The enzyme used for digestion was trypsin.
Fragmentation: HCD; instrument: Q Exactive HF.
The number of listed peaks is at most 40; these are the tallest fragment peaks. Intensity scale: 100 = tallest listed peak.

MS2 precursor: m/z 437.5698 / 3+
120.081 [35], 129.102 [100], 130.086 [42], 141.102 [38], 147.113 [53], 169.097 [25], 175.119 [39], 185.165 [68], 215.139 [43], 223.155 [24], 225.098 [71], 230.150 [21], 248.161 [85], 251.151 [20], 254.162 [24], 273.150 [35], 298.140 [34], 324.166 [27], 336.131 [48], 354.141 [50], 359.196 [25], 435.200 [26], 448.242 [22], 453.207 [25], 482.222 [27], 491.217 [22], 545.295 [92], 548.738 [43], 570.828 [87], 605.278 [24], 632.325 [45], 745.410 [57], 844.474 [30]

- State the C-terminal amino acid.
  K, lysine.

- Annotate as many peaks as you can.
  147.11 (y(1)); 248.16 (y(2)); 448.24 (y(4)); 545.30 (y(5)); 273.15 (y(5)(2+)); 632.33 (y(6)); 745.41 (y(7)); 844.47 (y(8)); 129.10 (y(1)-H2O); 130.09 (y(1)-NH3); 230.15 (y(2)-H2O); 359.20 (y(3)-H2O); 215.14 (a(2)); 298.14 (internal-PAE); 324.17 (internal-SHV); 336.13 (internal-ESH-H2O); 354.14 (internal-ESH); 453.21 (internal-ESHV)

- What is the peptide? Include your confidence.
  IESHVLSPAETK
Certainty: 0.99
Close rivals: n/a

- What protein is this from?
  Sarcosine dehydrogenase, mitochondrial (Sardh, Q99LB7), residues 178 to 189.

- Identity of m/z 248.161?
  For m/z 248.161, the assignment is y(2): the last 2 residues (TK), charge 1+.